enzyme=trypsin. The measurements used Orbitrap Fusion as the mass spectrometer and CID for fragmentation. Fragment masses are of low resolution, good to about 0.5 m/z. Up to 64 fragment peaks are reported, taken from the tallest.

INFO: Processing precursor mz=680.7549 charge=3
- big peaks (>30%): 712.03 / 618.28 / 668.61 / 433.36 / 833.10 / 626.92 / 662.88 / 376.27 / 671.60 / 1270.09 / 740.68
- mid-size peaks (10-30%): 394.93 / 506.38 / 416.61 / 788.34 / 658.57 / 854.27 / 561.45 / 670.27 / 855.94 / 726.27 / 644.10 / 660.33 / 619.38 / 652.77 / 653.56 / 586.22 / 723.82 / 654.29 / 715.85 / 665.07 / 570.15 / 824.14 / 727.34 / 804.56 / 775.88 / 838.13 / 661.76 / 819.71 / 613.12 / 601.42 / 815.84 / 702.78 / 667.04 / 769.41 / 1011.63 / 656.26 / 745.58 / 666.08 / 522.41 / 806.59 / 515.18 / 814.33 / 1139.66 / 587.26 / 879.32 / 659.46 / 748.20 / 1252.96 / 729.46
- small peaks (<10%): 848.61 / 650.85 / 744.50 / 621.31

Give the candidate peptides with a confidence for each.
(tmt)-ILLAELEQLK(ac)GQGK(tmt) [almost certain]

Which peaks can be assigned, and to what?
712.03 is b10^2, 618.28 is y4, 433.36 is y2, 833.10 is b13^2, 626.92 is b9^2, 376.27 is y1, 740.68 is b11^2, 394.93 is y5^2, 506.38 is b7^2, 788.34 is y5, 561.45 is y3, 619.38 is y4 iso1, 824.14 is b13-H2O^2, 804.56 is b12^2, 769.41 is b5, 1011.63 is b7, 515.18 is y7^2, 1139.66 is b8, 1252.96 is b9

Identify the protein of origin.
Vimentin (VIM, P08670), residues 130 to 143.

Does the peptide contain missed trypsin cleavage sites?
No.

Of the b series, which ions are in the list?
b5, b7, b8, b9, b10, b11, b12 and b13.